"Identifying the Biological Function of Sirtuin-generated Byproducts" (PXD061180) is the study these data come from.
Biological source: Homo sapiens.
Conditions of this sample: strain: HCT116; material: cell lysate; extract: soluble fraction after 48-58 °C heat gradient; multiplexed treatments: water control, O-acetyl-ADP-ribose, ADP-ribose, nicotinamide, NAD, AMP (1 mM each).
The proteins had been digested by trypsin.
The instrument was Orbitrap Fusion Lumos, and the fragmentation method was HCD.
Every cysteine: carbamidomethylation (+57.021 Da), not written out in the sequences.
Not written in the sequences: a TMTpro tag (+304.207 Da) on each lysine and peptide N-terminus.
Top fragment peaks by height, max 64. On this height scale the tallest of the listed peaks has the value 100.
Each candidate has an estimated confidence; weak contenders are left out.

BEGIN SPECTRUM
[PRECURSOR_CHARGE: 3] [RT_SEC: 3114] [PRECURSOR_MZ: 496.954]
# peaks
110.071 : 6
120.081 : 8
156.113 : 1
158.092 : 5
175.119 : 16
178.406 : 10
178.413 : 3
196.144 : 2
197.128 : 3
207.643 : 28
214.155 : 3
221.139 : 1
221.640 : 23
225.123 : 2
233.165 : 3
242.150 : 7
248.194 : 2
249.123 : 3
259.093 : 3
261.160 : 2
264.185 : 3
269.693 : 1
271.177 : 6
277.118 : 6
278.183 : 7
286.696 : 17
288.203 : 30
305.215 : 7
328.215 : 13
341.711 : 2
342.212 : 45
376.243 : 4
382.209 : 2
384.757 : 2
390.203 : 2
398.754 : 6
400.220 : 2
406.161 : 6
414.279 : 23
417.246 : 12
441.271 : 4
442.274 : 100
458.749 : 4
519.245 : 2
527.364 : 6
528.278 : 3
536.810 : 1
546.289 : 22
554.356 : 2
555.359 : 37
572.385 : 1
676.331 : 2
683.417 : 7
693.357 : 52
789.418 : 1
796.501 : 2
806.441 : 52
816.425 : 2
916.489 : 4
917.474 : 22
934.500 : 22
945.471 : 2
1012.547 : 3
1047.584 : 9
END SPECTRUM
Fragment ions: 110.071 immonium H | 120.081 immonium F | 158.092 y1-NH3 | 175.119 y1 | 214.155 int LQ-CO | 221.640 b1^2 | 233.165 int LF-CO | 242.150 int LQ | 249.123 int FE-CO | 259.093 int EE | 261.160 int LF | 271.177 y2-NH3 | 277.118 int FE | 278.183 b2^2 | 288.203 y2 | 305.215 tag ion | 342.212 b3^2 | 390.203 int LFE | 398.754 b4^2 | 400.220 y3-NH3 | 406.161 int FEE | 414.279 a1 | 417.246 y3 | 442.274 b1 | 458.749 y7-H2O^2 | 519.245 int LFEE | 527.364 a2 | 528.278 y4-H2O | 536.810 b6^2 | 546.289 y4 | 555.359 b2 | 676.331 y5-NH3 | 683.417 b3 | 693.357 y5 | 789.418 y6-NH3 | 796.501 b4 | 806.441 y6 | 916.489 y7-H2O | 917.474 y7-NH3 | 934.500 y7 | 1047.584 y8
Candidates, best first:
1. HLQLFEELR (almost certain, 99%)
Mods: only the fixed ones
Chemical formula: C62[13C]7H110N16[15N]2O18
Calculated mass: 1487.8421 Da
Intensity explained: 84%
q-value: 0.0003
Species: Homo sapiens
Termini: one end was not made by the enzyme